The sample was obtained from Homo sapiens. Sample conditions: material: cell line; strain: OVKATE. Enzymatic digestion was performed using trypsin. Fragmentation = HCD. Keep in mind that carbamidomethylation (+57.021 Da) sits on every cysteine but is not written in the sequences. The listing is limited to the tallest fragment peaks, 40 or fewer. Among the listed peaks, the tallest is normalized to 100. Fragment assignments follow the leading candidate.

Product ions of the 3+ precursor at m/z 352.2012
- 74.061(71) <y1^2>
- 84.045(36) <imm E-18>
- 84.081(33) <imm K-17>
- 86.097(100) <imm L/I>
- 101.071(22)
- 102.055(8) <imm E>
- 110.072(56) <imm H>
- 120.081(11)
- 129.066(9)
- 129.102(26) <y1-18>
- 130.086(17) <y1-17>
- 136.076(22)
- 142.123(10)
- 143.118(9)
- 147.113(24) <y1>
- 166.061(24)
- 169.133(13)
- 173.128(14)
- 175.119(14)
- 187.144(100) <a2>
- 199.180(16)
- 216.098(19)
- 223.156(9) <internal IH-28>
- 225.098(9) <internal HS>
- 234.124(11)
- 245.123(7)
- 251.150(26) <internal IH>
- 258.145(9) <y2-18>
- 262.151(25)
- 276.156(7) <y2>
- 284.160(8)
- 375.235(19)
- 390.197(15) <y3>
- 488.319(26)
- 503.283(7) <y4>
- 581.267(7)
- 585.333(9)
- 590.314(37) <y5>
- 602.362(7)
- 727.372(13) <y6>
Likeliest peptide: TIIHSINEK
Probability: 99%
Formula: C46H79N13O15; Theoretical neutral mass: 1053.5819 Da; Precursor mass error: -0.1 ppm; Intensity explained: 67%; Backbone bonds with an ion: 6 of 8; Protein match: Integrin beta-6 (ITGB6, P18564); Location: 692-700; Protein's organism: Homo sapiens